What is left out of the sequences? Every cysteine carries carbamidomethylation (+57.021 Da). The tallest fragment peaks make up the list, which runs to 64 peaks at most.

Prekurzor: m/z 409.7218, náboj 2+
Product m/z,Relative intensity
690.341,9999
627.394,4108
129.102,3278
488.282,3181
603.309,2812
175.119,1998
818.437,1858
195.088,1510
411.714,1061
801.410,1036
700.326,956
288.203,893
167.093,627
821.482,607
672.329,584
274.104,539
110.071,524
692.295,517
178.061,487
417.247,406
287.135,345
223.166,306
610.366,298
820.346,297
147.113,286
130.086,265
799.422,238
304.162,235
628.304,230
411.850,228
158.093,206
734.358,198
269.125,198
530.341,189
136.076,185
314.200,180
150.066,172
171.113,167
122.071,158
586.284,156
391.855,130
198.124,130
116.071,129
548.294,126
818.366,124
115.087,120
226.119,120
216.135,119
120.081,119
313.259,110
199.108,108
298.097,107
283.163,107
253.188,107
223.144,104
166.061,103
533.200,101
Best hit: KSDAIER
Confidence: 99%
Other contenders: none close
Mods: none; Backbone bonds with an ion: 6 of 6; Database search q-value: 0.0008; Measured neutral mass: 817.429 Da; Order not shown by the fragments: none
Assigned peaks: 690.34 is y6, 488.28 is y4, 603.31 is y5, 175.12 is y1, 818.44 is parent, 672.33 is y6-H2O, 274.10 is int. SDA, 417.25 is y3, 287.14 is y2-NH3, 304.16 is y2, 158.09 is y1-NH3, 586.28 is y5-NH3, 198.12 is b2-H2O, 216.14 is b2, 199.11 is b2-NH3

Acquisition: Peptides were produced with trypsin as the protease. MS used: Orbitrap Exploris 480.